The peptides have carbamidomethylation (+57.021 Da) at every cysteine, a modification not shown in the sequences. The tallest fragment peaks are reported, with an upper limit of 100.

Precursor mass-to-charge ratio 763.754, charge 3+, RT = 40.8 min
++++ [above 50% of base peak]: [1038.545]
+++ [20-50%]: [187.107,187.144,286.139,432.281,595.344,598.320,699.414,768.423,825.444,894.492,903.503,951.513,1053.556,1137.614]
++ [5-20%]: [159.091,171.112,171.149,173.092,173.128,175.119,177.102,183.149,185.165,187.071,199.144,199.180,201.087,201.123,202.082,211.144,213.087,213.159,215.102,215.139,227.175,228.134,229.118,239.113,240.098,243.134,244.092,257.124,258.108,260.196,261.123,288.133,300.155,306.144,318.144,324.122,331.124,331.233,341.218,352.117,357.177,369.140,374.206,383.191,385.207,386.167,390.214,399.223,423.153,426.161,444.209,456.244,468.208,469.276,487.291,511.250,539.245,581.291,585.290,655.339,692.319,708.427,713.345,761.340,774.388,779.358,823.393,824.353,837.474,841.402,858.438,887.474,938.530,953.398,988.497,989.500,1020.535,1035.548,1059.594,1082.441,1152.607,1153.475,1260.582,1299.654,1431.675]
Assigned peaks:
260.196  y2 +IK
331.233  y3 +A
432.281  y4 +T
595.344  y5 +Y
708.427  y6 +L
837.474  y7 +E
894.492  y8 +G
951.513  y9 +G
1038.545  y10 +S
1137.614  y11 +V
213.159  b2 +IV
341.218  b3 +Q
469.276  b4 +Q
598.320  b5 +E
655.339  b6 +G
768.423  b7 +L
825.444  b8 +G
938.530  b9 +L
1053.556  b10 +D
1020.535  y10-H2O
581.291  b5-NH3
1035.548  b10-H2O
185.165  a2
171.112  internal GL
171.149  internal VV-CO
173.092  internal TA
187.071  internal EG
187.107  internal VS
199.144  internal VV
201.123  internal LD-CO
202.082  internal SGG
215.102  internal DV
215.139  internal EL-CO
228.134  internal VQ
229.118  internal LD
240.098  internal QE-H2O
243.134  internal EL
244.092  internal GGE
257.124  internal QQ
258.108  internal QE
286.139  internal GLD
300.155  internal EGL
331.124  internal SGGE
357.177  internal EGLG
385.207  internal GLDV
386.167  internal QQE
399.223  internal LGLD
Top candidate: IVQQEGLGLDVVSGGELYTAIK, probable
Modifications: none; Formula: C102H169N25O34; Bond coverage: 19 of 21; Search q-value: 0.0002; From protein: Diaminopimelate decarboxylase (lysA, A3DD89); Location: 77-98; Observed mass: 2288.240 Da; Order not shown by the fragments: I1-V2, I21-K22
Likely also present: GFTYGVGFPILSGGR [z=2] - y1 175.119, b3 306.144, y7 699.414, y9 903.503, y11 1059.594, b11 1152.607

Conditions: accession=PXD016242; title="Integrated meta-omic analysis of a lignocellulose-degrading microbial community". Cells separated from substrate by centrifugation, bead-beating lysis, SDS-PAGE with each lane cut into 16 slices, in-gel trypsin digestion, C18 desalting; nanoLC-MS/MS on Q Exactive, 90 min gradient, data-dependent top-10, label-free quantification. Experimental condition: organism: SEM1b microbial consortium (Ruminiclostridium thermocellum, Coprothermobacter proteolyticus, Methanothermobacter thermautotrophicus and others); material: cells from culture; medium: spruce cellulose medium; time: 18 h. enzyme=trypsin. MS2 spectra: HCD, acquired on Q Exactive.